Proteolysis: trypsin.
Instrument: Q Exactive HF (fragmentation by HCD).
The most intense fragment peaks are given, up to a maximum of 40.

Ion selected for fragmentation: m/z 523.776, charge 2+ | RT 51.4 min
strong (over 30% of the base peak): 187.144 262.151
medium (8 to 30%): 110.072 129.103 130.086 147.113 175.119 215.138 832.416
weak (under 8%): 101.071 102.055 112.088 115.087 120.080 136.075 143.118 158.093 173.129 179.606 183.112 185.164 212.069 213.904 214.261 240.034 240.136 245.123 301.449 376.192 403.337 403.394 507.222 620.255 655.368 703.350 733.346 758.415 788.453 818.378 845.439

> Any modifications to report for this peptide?
No modification to report.

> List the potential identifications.
TIVIEDNRS (0.99)

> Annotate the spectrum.
262.151 = y2, 376.192 = y3, 620.255 = y5, 733.346 = y6, 832.416 = y7, 215.138 = b2, 245.123 = y2-NH3, 187.144 = a2, 102.055 = imm E, 112.088 = imm R-NH3